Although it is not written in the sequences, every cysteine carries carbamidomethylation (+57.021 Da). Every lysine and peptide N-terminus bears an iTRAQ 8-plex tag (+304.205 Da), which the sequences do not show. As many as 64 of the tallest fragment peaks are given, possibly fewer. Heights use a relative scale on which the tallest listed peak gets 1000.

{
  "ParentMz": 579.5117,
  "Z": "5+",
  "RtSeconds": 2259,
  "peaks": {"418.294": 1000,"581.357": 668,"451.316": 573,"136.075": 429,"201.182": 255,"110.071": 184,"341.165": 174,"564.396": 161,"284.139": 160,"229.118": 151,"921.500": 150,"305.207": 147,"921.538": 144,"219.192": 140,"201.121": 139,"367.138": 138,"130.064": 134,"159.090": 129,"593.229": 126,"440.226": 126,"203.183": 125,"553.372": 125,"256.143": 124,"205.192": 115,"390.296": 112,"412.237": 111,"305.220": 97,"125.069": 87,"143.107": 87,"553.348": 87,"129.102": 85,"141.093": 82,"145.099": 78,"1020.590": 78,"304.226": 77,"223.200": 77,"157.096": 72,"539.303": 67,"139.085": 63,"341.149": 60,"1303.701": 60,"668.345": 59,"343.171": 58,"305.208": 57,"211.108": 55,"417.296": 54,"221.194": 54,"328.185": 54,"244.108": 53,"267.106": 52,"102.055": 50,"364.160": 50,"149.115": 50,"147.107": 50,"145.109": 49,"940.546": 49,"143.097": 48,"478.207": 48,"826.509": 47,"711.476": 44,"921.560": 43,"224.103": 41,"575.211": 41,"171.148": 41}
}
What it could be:
#1 LYPWGVVEVENPEHNDFLK: secure, 99%
Modifications: only the fixed ones
Chemical formula: C121[13C]14H201N31[15N]2O37
Monoisotopic mass: 2892.5272 Da
Precursor mass error: -1.7 ppm
Matched intensity: 66%
Backbone bonds with an ion: 11 of 18
Source protein: Septin (SEPTIN2, A0ABI7XG04)
Neutral mass: 2892.522 Da
Residues whose order the peaks leave open: P3-G5, V7-N11, P12-E13
Ions assigned:
mz,ion
451.316,y(1)+
564.396,y(2)+
711.476,y(3)+
826.509,y(4)+
940.546,y(5)+
539.303,y(6)++
1303.701,y(8)+
418.294,b(1)+
581.357,b(2)+
921.500,b(5)+
1020.590,b(6)+
390.296,a(1)+
553.372,a(2)+
129.102,int(GV-CO)
157.096,int(GV)
201.121,int(VE-CO)
211.108,int(VE-H2O)
229.118,int(VE)
244.108,int(WG)
256.143,int(PW-CO)
284.139,int(PW)
328.185,int(VVE)
364.160,int(PEH)
367.138,int(HND)
440.226,int(PWGV)
478.207,int(NPEH)
593.229,int(PEHND)
668.345,int(PWGVVE)
102.055,E immonium
110.071,H immonium
136.075,Y immonium
159.090,W immonium

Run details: Species: Felis catus. Sample conditions: time: 7 days post-infection. The digestion used trypsin. These spectra were measured on TripleTOF 5600.